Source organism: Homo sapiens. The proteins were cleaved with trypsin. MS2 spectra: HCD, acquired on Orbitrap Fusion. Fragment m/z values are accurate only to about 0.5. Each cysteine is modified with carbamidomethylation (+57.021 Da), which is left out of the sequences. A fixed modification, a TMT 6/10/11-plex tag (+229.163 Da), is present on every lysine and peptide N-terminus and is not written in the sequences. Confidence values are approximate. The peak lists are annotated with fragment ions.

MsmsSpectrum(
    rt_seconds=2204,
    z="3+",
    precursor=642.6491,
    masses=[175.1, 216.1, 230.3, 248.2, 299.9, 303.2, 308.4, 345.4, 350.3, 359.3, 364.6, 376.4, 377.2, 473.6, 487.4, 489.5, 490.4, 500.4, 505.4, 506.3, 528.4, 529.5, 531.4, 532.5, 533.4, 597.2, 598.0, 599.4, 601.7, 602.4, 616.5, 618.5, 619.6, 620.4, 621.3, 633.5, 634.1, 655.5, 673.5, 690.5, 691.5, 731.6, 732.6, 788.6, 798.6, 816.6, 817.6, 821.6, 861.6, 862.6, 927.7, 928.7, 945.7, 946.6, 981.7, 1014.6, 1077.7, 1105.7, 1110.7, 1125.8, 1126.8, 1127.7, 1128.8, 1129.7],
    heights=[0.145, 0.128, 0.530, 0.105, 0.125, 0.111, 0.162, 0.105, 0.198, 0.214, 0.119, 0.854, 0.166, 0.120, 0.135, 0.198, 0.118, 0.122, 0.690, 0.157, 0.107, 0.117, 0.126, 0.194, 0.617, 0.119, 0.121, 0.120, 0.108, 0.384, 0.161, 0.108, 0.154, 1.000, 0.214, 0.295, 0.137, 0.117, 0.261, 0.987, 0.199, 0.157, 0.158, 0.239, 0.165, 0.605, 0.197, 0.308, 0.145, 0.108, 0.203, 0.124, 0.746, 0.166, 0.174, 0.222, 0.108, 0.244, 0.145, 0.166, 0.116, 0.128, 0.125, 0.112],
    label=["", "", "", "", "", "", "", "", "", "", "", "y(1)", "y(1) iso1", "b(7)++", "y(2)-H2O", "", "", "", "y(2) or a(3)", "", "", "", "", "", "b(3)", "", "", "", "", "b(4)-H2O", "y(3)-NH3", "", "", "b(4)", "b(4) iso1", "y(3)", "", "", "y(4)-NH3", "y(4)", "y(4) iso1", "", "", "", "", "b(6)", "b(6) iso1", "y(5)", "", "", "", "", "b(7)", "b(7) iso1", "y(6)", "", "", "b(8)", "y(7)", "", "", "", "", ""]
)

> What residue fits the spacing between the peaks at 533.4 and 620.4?
Gap 87.0: serine (S), residue mass 87.0.

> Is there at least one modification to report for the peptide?
No modifications to list.

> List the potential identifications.
STDSPVECMGQEK
Confidence in the match: 0.99

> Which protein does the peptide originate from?
Tissue factor (F3, P13726), residues 234 to 246.

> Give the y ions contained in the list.
y1, y3, y4, y5, y6 and y7.